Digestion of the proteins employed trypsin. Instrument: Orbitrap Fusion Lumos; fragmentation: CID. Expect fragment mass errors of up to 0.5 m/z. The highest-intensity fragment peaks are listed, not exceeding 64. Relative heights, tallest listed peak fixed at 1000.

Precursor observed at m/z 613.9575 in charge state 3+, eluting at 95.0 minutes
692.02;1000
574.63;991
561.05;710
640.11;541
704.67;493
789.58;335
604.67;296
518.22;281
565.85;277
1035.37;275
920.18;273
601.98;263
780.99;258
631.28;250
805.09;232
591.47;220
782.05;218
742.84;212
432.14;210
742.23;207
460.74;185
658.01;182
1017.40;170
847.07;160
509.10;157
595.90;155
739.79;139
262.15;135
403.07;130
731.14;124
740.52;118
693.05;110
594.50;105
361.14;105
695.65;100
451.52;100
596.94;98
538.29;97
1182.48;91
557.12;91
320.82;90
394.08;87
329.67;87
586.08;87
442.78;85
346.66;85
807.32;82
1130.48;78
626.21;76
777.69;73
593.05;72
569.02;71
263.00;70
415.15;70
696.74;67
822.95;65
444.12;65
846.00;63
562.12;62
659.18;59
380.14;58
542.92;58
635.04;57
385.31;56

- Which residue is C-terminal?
  Lysine (K)

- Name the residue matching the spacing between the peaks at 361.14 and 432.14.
  The gap amounts to 71.00; the matching residue is alanine (A) at residue mass 71.04.

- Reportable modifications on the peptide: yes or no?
  No modification to report.

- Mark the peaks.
  y2 (262.15); y3 (361.14); y4 (432.14); y5 (561.05); y6 (692.02); y6++ (346.66); y10 (1182.48); y10++ (591.47); y13++ (777.69); b5 (658.01); b5++ (329.67); b9++ (574.63); b10++ (640.11); b12++ (740.52); b13++ (789.58); y5-H2O (542.92); b10-H2O++ (631.28); b12-H2O++ (731.14); y7++ or b6++ (403.07); b7-H2O++ or y8-H2O++ (451.52); y8++ or b7++ (460.74); b8-H2O++ or y9-H2O++ (509.10); y9++ or b8++ (518.22); b11++ or y12++ (704.67); y7 or b6 (805.09); y8 or b7 (920.18); y9 or b8 (1035.37); y5 13C (562.12); b5 13C (659.18); y6 13C (693.05)

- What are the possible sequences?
    ERFPQFDDLMEAVDK (0.99)